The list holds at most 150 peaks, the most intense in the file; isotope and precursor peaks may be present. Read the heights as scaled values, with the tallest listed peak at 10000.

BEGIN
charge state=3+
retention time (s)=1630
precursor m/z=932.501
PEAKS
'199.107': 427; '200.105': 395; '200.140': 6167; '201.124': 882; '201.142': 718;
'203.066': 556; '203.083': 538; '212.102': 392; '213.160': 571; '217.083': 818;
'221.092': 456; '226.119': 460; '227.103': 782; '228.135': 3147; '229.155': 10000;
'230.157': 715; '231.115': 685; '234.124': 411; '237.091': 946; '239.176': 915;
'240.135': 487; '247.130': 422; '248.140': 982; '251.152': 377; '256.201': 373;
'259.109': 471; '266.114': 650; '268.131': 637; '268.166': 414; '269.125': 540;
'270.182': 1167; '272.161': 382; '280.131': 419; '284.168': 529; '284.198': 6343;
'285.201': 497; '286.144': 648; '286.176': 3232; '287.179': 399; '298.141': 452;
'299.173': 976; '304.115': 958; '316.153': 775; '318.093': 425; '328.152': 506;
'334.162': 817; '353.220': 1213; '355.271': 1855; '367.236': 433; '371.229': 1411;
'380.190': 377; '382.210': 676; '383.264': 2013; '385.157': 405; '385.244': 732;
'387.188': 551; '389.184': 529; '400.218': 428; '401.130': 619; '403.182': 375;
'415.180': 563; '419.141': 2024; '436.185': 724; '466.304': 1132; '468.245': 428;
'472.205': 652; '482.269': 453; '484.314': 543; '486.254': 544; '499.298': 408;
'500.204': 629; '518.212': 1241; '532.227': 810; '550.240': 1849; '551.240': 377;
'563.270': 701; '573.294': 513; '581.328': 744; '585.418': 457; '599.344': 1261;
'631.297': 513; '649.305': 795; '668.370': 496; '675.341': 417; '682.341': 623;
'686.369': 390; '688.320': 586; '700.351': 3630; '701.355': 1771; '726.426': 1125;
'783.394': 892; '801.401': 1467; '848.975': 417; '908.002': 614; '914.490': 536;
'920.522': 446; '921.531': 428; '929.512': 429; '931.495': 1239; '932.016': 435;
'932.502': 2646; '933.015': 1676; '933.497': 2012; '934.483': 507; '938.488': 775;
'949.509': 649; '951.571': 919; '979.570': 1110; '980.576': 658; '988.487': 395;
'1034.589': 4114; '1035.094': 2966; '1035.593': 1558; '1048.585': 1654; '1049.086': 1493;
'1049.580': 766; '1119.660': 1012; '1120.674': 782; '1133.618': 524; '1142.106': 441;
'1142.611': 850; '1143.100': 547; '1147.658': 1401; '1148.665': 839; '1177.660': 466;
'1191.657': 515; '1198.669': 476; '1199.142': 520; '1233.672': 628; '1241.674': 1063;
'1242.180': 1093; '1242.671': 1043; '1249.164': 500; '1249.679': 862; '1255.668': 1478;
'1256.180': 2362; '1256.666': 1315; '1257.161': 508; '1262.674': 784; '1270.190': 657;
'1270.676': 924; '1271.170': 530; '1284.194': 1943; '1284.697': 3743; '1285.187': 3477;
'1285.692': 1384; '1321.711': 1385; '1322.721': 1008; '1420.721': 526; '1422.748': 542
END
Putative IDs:
1) NIATIGRPGVPAPETPSRAPIPSTEGPL, good, 90%
PTMs: none | Chemical formula: C123H203N35O39 | Intensity explained: 44% | Bonds covered: 13 of 27 | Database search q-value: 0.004 | Protein's organism: Nitrospira moscoviensis | Stretches of unproven order: N1-I2, G6-R7, P8-V10, P11-A12, P13-E14, P16-R18, A19-I21, P22-E25, P27-L28
Explained peaks:
ion	m/z
y2 +PL	229.155
y3 +G	286.176
y7	700.351
y13	1321.711
y14 +T	1422.748
y23++	1142.106
y24++ +I	1198.669
y25++ +T	1249.164
y26++ +A	1284.697
b2 +NI	228.135
b3 +A	299.173
b4 +T	400.218
b7 +IGR	726.426
b10 +PGV	979.570
b12 +PA	1147.658
b18++	908.002
b21++ +API	1048.585
b25++	1255.668
b26++ +G	1284.194
y3-H2O	268.166
y7-H2O	682.341
y19-H2O++	949.509
b4-H2O	382.210
a2	200.140
a10	951.571
a12	1119.660
parent+++	932.502
int(TIG)	272.161
int(APE-H2O)	280.131
int(APE)	298.141
int(PET)	328.152
int(ETPS)	415.180
int(PSTEG)	472.205
a2 13C	201.142
y2 13C	230.157
y3 13C	287.179
y7 13C	701.355
b10 13C	980.576
b21++ 13C	1049.086
b21++ 13C2	1049.580
y23++ 13C	1142.611
b12 13C	1148.665
b25++ 13C	1256.180
y26++ 13C	1285.187
y26++ 13C2	1285.692
y13 13C	1322.721

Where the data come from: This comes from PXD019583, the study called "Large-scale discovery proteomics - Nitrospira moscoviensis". Sample from Nitrospira moscoviensis. The protease used was chymotrypsin. The mass spectrometer was Q Exactive.